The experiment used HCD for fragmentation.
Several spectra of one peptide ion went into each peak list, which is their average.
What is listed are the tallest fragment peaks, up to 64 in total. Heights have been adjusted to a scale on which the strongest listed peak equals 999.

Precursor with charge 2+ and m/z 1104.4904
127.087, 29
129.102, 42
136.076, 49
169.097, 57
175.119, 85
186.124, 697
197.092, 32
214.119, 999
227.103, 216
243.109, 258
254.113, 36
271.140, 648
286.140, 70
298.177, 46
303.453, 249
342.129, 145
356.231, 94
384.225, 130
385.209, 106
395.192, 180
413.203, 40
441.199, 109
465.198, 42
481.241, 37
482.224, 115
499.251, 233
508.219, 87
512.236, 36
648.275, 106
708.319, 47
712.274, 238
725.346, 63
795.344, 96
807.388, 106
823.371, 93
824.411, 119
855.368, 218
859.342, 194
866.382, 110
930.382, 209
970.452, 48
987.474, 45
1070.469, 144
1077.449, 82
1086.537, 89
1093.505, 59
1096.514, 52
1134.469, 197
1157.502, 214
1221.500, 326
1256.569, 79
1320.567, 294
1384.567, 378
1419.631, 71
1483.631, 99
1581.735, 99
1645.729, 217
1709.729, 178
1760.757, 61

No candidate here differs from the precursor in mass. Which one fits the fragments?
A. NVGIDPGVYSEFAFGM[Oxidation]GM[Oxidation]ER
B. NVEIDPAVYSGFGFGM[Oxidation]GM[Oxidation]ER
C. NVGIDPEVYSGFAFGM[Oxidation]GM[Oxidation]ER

Candidate C: NVGIDPEVYSGFAFGM[Oxidation]GM[Oxidation]ER. The b and y ion matches total 12 for A, 5 for B and 19 for C.

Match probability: 99%
Fragment annotation:
175.119  y1 +R
508.219  y4 +GM[Oxidation]E
712.274  y6 +GM[Oxidation]
859.342  y7 +F
930.382  y8 +A
1077.449  y9 +F
1134.469  y10 +G
1221.500  y11 +S
1384.567  y12 +Y
1483.631  y13 +V
1709.729  y15 +PE
855.368  y15++
214.119  b2 +NV
271.140  b3 +G
384.225  b4 +I
499.251  b5 +D
725.346  b7 +PE
824.411  b8 +V
987.474  b9 +Y
648.275  y6-CH4SO
795.344  y7-CH4SO
866.382  y8-CH4SO
1070.469  y10-CH4SO
1157.502  y11-CH4SO
1320.567  y12-CH4SO
1419.631  y13-CH4SO
1645.729  y15-CH4SO
823.371  y15-CH4SO++
1760.757  y16-CH4SO
197.092  b2-NH3
254.113  b3-NH3
481.241  b5-H2O
482.224  b5-NH3
708.319  b7-NH3
807.388  b8-NH3
970.452  b9-NH3
186.124  a2
356.231  a4
227.103  int PE
286.140  int GID
342.129  int DPE
385.209  int VGID
441.199  int DPEV
136.076  Y immonium